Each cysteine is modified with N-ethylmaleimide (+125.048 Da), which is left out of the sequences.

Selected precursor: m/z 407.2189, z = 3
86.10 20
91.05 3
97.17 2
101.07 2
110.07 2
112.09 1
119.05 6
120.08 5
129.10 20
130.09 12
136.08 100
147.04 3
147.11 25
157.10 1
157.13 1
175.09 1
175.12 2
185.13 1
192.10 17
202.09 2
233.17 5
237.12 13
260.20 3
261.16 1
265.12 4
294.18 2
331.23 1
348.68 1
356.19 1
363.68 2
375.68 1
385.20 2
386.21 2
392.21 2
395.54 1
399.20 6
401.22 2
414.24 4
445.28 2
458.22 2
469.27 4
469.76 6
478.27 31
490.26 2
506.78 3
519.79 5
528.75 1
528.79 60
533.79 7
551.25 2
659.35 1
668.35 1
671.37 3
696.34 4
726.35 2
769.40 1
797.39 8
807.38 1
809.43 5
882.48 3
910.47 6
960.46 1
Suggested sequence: YTQRPENALK
How sure: 0.99
Other candidates: nothing close
Modifications: none | Error: -0.7 ppm | Intensity explained: 73% | Order taken from the database: P5-E6
Assigned peaks: 86.10: Imm-L/I, 101.07: Imm-Q, 112.09: Imm-R-NH3, 129.10: y1-H2O+, 130.09: y1-NH3+, 136.08: Imm-Y, 147.11: y1+, 157.13: int AL-CO, 185.13: int AL, 237.12: a2+, 260.20: y2+, 265.12: b2+, 331.23: y3+, 386.21: int TQR, 401.22: prec-H2O+++, 414.24: y7++, 445.28: y4+, 469.27: y8-H2O++, 469.76: y8-NH3++, 478.27: y8++, 519.79: y9-H2O++, 528.79: y9++, 671.37: y6+, 960.46: b8+

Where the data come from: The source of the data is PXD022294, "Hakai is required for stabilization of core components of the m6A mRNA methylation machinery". Material from Drosophila melanogaster was analysed. The sample: strain: S2R+; material: cells; genotype: control knockdown (lacZ dsRNA). Proteins were cut into peptides with trypsin. Acquired on Q Exactive Plus with HCD.